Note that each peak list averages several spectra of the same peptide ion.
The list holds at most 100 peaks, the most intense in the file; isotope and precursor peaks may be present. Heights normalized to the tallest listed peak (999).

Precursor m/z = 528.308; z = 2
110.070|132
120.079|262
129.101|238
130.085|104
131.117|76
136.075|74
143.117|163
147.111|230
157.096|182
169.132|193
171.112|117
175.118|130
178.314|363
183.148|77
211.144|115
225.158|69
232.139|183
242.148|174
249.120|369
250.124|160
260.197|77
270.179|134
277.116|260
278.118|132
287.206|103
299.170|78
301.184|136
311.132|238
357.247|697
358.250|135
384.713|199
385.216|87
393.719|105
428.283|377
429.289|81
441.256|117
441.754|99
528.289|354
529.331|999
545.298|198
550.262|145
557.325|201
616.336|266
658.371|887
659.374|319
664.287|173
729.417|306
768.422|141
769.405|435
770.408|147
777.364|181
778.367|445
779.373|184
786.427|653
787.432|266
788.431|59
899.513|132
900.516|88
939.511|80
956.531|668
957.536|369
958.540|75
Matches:
1) VGLQTEAPLK (near certain, 99%)
Monoisotopic mass: 1054.6023 Da
Matched intensity: 57%
Bonds covered: 9 of 9
Residues the ladder does not order: none
Matched peaks: a2 at 129.101, y1-NH3 at 130.085, internal GL-CO at 143.117, y1 at 147.111, b2 at 157.096, internal GL at 171.112, internal PL-CO at 183.148, internal PL at 211.144, internal LQ at 242.148, y2 at 260.197, b3 at 270.179, internal GLQ at 299.170, y3 at 357.247, y3 isotope at 358.250, y7-H2O^2 at 384.713, y7-H2O^2 isotope at 385.216, y7^2 at 393.719, y4 at 428.283, y4 isotope at 429.289, y8-H2O^2 at 441.256, y8-H2O^2 isotope at 441.754, y5 at 557.325, y6 at 658.371, y6 isotope at 659.374, y7-H2O at 768.422, y7-NH3 at 769.405, y7-NH3 isotope at 770.408, y7 at 786.427, y7 isotope at 787.432, y7 2nd isotope at 788.431, y8 at 899.513, y8 isotope at 900.516, y9-NH3 at 939.511, y9 at 956.531, y9 isotope at 957.536, y9 2nd isotope at 958.540

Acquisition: The sample was taken from Escherichia coli. Fragmentation = HCD.